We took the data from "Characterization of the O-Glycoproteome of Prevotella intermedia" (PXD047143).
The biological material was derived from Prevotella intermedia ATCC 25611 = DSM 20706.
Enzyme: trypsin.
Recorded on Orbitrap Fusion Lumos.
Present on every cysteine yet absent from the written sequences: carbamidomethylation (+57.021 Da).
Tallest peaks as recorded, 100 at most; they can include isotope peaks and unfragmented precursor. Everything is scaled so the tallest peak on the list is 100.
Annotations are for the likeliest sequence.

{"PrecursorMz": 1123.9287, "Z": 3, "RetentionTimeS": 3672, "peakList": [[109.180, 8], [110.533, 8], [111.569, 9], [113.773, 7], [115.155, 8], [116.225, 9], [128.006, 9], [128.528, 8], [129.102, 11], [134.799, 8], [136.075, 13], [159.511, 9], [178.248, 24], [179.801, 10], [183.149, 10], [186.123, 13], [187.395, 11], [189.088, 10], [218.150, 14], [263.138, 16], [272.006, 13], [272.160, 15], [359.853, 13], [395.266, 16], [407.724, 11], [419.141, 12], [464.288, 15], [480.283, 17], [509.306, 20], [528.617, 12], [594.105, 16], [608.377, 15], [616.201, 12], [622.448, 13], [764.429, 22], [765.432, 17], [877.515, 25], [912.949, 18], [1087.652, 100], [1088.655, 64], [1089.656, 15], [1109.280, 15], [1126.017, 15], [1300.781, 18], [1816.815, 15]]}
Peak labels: 1087.652 y10, 1088.655 y10 13C, 877.515 y8, 764.429 y7, 509.306 int PILAN, 1300.781 y12, 480.283 y4, 765.432 y7 13C, 395.266 int PILA, 608.377 int PILANV, 1089.656 y10 13C2, 272.160 b3, 218.150 y2, 136.075 Y immonium, 419.141 int STDD, 129.102 y1-H2O
Top hit: TGISTDDIDGTLTFKLDYINVPILANVYVAK, probability 60% / something else, probability 40%
Neutral mass: 3368.764 Da